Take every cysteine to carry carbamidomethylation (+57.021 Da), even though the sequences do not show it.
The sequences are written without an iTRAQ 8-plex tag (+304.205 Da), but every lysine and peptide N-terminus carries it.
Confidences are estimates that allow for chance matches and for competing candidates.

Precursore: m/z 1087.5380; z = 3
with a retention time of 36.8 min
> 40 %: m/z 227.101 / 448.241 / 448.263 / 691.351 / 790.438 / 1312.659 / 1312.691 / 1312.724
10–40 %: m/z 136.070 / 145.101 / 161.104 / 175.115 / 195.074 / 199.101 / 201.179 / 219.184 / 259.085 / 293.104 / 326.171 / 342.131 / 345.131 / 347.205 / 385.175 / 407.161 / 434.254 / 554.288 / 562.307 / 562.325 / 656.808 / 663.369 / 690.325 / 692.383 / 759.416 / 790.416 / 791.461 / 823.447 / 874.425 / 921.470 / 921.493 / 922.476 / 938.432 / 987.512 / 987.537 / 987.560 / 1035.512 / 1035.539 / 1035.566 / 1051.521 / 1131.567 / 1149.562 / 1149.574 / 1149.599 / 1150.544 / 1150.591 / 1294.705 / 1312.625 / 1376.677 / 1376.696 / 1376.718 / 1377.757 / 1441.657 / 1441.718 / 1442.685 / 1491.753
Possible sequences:
1. EQEVMNNYEVQTDPEVLDM(+15.99)LDTATR [99%]
Elemental formula: C129[13C]7H218N35[15N]O52S2
Monoisotopic mass: 3259.5167 Da
Stretches of unproven order: V10-D13, P14-E15, D18-T22, A23-R25
Annotated peaks: 326.17 internal PEV, 342.13 internal DPE, 347.21 y3, 407.16 internal NYE, 434.25 b1, 554.29 internal PEVLD, 562.31 b2, 663.37 a3, 691.35 b3, 790.42 b4, 874.43 y8-CH4SO, 921.47 b5, 938.43 y8, 987.51 y9-CH4SO, 1035.51 b6, 1051.52 y9, 1149.56 b7, 1150.59 y10, 1312.63 b8, 1376.68 y12, 1441.66 b9

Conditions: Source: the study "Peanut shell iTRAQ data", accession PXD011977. Sample from Arachis hypogaea. Conditions of this sample: run type: fraction series; material: shell; extract: high-pH reversed-phase peptide fraction; itraq channels: mixed treatment conditions. The digesting enzyme was trypsin. Instrument | TripleTOF 5600.